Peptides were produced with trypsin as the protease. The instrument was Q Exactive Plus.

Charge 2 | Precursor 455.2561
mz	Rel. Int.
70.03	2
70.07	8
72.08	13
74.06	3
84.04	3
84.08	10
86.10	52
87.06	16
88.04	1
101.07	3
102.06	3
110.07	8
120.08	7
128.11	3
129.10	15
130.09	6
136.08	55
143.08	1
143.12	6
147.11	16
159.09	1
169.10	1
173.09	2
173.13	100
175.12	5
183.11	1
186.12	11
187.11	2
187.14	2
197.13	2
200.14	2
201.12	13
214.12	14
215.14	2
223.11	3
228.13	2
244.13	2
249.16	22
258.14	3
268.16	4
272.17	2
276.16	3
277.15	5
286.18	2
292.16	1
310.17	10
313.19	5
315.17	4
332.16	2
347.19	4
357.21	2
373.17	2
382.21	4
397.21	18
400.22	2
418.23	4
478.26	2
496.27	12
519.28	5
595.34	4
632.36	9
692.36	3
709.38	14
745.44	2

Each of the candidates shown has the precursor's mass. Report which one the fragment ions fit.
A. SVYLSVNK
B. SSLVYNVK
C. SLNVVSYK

SLNVVSYK, choice C. The b and y ion matches total 2 for A, 1 for B and 8 for C.

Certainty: secure, 99%
Peak labels: 72.08 Imm-V | 84.08 Imm-K-NH3 | 86.10 Imm-L/I | 87.06 Imm-N | 129.10 y1-H2O | 130.09 y1-NH3 | 136.08 Imm-Y | 147.11 y1 | 169.10 int(VS-H2O) | 173.13 a2 | 183.11 b2-H2O | 186.12 int(NV-CO) | 187.11 int(VS) | 200.14 int(LN-CO) | 201.12 b2 | 214.12 int(NV) | 228.13 int(LN) | 268.16 int(VVS-H2O) | 286.18 int(VVS) | 292.16 y2-H2O | 310.17 y2 | 313.19 int(NVV) | 315.17 b3 | 397.21 y3 | 400.22 int(NVVS) | 478.26 y4-H2O | 496.27 y4 | 595.34 y5 | 692.36 y6-NH3 | 709.38 y6